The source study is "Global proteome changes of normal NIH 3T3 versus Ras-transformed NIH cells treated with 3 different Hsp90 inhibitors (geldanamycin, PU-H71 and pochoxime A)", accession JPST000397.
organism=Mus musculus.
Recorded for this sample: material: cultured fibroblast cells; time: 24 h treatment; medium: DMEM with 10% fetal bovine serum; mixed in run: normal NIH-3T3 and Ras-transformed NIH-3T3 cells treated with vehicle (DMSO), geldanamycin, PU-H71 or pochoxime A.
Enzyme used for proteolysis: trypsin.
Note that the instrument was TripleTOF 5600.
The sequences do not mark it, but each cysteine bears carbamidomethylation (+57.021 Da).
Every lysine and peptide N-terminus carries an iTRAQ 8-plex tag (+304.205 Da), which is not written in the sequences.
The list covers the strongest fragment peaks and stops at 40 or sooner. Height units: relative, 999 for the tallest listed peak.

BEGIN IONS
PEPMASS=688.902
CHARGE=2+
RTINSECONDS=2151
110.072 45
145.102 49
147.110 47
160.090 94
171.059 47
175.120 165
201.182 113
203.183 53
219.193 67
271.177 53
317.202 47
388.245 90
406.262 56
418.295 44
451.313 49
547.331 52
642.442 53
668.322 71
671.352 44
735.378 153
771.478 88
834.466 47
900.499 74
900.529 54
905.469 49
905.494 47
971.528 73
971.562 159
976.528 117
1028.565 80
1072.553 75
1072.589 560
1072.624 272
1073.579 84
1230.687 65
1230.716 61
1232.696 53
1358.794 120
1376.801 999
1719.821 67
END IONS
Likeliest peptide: TAEEVAALIR - 99%
Modified residues: only the fixed ones
Chemical formula: C53[13C]7H105N16[15N]O19
Monoisotopic mass: 1375.7978 Da
Intensity explained: 22%
Bond coverage: 8 of 9
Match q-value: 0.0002
Protein's organism: Mus musculus
Neutral mass: 1375.789 Da
Order not shown by the fragments: none
Peaks accounted for: 175.120: y1; 271.177: y2-NH3; 406.262: b1; 642.442: y6; 735.378: b4; 771.478: y7; 834.466: b5; 900.529: y8; 905.494: b6; 971.562: y9; 976.528: b7